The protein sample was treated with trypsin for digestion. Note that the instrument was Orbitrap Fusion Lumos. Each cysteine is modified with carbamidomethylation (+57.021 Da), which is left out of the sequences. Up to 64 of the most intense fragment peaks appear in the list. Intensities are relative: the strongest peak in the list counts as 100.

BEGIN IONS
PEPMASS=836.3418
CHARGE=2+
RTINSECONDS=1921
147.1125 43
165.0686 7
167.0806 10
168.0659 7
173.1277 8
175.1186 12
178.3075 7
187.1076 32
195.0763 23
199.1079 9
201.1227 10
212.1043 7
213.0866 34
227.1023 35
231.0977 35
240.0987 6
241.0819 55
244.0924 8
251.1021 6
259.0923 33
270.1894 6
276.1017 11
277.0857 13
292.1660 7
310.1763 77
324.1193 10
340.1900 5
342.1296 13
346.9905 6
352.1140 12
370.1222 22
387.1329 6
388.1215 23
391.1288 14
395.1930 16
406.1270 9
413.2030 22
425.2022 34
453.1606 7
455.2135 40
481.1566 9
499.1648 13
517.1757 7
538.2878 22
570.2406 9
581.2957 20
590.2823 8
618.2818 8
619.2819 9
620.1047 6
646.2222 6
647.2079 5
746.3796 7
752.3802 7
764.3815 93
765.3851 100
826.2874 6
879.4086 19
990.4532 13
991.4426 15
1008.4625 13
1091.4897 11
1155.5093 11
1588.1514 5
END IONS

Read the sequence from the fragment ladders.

Given a precursor m/z of 836.3418 and a charge of 2+, the neutral mass equals 1670.669 Da.

y ladder as read from the C-terminus, with water plus a proton (19.018) as the base:
y1 147.1125: +128.0947 = K
y2 310.1763: +163.0638 = Y
y3 425.2022: +115.0259 = D
y4 538.2878: +113.0856 = L/I
y6 764.3815: +226.0937 = maybe E + P; order not shown
y7 879.4086: +115.0271 = D
y9 1155.5093: +276.1007 = maybe E + F; order not shown
From the final y ion to the full peptide (MH+): 516.17 = a gap, left open

b series, read from the N-terminus, starting from a proton (1.007):
b2 259.0923: +258.0850 = perhaps E + E
b4 517.1757: +258.0834 = perhaps E + E

What the steps support is [258.0850 Da][258.0834 Da][276.1007 Da]D[226.0937 Da]LDYK; they leave the rest open. Leu and Ile weigh the same, so both are written L.

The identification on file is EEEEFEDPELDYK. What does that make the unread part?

258.0850: EE, 258.085 by calculation
258.0834: EE, 258.085 by calculation
276.1007: FE, 276.111 by calculation
226.0937: PE, 226.095 by calculation
Peptide mass: 1670.684 Da (calculated).

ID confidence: fairly confident
Peak labels: 147.1125 -> y1, 310.1763 -> y2, 425.2022 -> y3, 538.2878 -> y4, 764.3815 -> y6, 879.4086 -> y7, 1155.5093 -> y9, 259.0923 -> b2, 517.1757 -> b4, 292.1660 -> y2-H2O, 241.0819 -> b2-H2O, 370.1222 -> b3-H2O, 499.1648 -> b4-H2O, 231.0977 -> a2, 199.1079 -> int. PE-CO, 213.0866 -> int. DP, 227.1023 -> int. PE, 324.1193 -> int. EDP-H2O, 342.1296 -> int. EDP, 455.2135 -> int. DPEL